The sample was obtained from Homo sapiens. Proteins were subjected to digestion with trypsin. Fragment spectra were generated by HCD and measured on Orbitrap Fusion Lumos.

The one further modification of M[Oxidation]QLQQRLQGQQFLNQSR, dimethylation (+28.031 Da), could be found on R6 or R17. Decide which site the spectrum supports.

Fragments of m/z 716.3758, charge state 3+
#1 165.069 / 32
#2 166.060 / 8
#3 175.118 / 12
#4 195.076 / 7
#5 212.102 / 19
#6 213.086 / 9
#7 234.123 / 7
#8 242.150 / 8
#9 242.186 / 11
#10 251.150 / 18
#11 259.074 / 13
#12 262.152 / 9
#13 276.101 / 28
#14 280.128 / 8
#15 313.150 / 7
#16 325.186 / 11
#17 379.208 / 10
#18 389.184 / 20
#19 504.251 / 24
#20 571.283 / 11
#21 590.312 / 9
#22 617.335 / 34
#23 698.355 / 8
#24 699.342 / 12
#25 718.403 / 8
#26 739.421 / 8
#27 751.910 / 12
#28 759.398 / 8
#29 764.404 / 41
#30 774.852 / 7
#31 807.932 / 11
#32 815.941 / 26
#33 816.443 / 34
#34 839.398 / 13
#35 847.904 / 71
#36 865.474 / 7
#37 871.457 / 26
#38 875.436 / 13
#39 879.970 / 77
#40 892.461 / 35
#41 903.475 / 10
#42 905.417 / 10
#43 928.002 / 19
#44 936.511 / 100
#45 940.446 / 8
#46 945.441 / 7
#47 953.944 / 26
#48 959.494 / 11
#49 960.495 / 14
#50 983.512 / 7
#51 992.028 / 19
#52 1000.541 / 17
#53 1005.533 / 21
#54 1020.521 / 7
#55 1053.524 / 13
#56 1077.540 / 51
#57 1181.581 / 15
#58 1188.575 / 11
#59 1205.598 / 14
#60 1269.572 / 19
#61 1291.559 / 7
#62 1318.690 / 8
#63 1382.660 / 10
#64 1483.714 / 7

site: R6 | peptide: M[Oxidation]QLQQR[Dimethyl]LQGQQFLNQSR. Take y6 at 764.404, y7 at 892.461 and y9 at 1077.540: this evidence fits R6 and not R17.

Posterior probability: 90%
Marked peaks:
mz,ion
175.118,y1
212.102,b2-CH4SO
242.150,int QL
259.074,b2-NH3
262.152,y2
276.101,b2
325.186,b3-CH4SO
389.184,b3
504.251,y4
617.335,y5
751.910,y12++
764.404,y6
815.941,y13++
816.443,y13++ M+1
871.457,y14-NH3++
875.436,y7-NH3
879.970,y14++
892.461,y7
928.002,y15-NH3++
936.511,y15++
992.028,y16-NH3++
1000.541,y16++
1020.521,y8
1077.540,y9
1188.575,y10-NH3
1205.598,y10
1318.690,y11